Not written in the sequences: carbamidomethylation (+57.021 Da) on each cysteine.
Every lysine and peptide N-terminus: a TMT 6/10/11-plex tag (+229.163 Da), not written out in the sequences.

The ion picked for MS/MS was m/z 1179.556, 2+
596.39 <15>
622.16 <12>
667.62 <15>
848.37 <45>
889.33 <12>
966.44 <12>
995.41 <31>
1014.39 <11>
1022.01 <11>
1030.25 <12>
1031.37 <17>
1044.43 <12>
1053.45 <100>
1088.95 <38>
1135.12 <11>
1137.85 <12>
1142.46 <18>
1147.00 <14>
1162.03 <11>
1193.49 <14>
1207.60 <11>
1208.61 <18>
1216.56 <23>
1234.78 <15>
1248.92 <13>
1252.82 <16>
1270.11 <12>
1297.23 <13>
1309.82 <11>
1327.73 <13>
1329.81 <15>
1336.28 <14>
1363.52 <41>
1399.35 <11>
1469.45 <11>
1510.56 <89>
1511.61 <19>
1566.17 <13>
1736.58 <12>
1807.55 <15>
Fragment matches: b13 (1510.56), y8 (848.37), b12 (1363.52), y9 (995.41), b11 (1216.56), b13 13C (1511.61), y10 (1142.46), b9 (1031.37), y12 (1327.73), b7 (889.33), b15 (1736.58), y6 (622.16), b9-NH3 (1014.39)
Call: LSGGDDDAAGQFFPEAAQVAY
Conf.: 90%
Backbone bonds with an ion: 6 of 20
Organism: Homo sapiens
Specificity: one end was not made by the enzyme

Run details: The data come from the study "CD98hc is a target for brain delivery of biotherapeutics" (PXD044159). Species of origin: Homo sapiens. The protease here was trypsin. Instrument = Orbitrap Fusion; fragmentation = CID. MS2 resolution: low (0.5 m/z tolerance).